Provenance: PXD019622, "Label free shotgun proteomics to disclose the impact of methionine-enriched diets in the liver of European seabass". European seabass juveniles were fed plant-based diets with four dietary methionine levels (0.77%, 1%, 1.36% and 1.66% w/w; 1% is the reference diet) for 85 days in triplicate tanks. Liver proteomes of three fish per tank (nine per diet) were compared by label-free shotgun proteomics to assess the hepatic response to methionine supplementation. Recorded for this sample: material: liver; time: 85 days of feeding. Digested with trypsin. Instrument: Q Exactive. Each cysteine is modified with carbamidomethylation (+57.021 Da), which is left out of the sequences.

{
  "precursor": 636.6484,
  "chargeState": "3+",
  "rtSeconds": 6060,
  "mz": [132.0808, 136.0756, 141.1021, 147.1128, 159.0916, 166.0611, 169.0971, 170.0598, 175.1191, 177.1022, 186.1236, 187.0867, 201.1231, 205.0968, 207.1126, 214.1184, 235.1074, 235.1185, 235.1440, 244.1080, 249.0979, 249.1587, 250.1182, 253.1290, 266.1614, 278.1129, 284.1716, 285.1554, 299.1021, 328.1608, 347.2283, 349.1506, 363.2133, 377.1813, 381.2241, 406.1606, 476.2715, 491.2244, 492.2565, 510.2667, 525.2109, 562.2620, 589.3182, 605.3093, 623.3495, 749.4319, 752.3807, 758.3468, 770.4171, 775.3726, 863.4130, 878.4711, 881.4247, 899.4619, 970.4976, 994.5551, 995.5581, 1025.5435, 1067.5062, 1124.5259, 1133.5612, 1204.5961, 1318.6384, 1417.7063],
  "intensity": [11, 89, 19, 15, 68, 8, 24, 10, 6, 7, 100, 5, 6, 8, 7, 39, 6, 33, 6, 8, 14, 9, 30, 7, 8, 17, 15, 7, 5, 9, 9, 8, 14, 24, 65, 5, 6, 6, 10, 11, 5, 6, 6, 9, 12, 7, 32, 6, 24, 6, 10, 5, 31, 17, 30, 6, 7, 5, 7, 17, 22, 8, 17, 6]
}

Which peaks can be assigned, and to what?
147.1128 y1; 284.1716 y2; 381.2241 y3; 510.2667 y4; 623.3495 y5; 770.4171 y6; 899.4619 y7; 970.4976 y8; 1133.5612 y9; 1204.5961 y10; 1318.6384 y11; 1417.7063 y12; 214.1184 b2; 328.1608 b3; 491.2244 b4; 775.3726 b7; 266.1614 y2-H2O; 363.2133 y3-H2O; 492.2565 y4-H2O; 758.3468 b7-NH3; 186.1236 a2; 207.1126 AY-CO internal; 235.1074 AY internal; 235.1185 PH internal; 250.1182 NY-CO internal; 278.1129 NY internal; 285.1554 VNA internal; 349.1506 NAY internal; 377.1813 VNY internal; 136.0756 imm. Y

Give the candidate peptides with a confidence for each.
NVNYVNAYAEFIEPHK (0.99)
Further peaks fit a co-eluting peptide: FGWEFEETVK (2+, m/z 636.30): 205.0968 b2; 347.2283 y3; 476.2715 y4; 605.3093 y5; 752.3807 y6; 881.4247 y7; 1067.5062 y8; 1124.5259 y9